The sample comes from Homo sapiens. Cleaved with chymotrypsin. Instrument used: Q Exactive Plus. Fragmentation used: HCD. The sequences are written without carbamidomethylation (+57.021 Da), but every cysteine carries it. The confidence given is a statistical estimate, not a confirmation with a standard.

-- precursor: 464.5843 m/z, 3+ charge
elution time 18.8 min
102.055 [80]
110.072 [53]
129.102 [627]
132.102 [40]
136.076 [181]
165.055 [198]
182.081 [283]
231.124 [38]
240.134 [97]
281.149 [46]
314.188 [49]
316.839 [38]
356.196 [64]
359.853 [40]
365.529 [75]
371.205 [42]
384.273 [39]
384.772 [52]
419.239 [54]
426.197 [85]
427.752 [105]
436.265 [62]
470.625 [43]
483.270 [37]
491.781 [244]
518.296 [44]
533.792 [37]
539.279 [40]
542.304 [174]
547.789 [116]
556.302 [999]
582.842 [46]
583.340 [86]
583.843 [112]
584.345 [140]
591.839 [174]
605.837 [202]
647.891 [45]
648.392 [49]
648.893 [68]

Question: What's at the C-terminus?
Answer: The residue is tyrosine (Y).

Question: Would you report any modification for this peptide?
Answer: None.

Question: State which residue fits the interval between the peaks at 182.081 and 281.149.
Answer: They sit 99.068 apart, and that matches valine (V) (residue mass 99.068).

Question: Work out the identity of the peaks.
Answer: {"Imm-E": 102.055, "Imm-Y": 136.076, "y1": 182.081, "y2": 281.149, "b5 2+": 314.188, "b7-NH3 2+": 419.239, "b7 2+": 427.752, "b8-NH3 2+": 483.270, "b8 2+": 491.781, "b9-NH3 2+": 547.789, "b9 2+": 556.302, "b10 2+": 605.837}

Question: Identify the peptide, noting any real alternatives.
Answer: RRAKDINQEVY, 99%

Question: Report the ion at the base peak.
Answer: The signal at m/z 556.302 is annotated b9 2+: the first 9 residues (RRAKDINQE), charge 2+.

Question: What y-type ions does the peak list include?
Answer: y1 and y2.

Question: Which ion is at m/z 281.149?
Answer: m/z 281.149 represents y2, namely the last 2 residues (VY), charge 1+.

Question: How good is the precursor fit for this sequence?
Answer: Theoretical m/z 464.5845; mass error -0.5 ppm.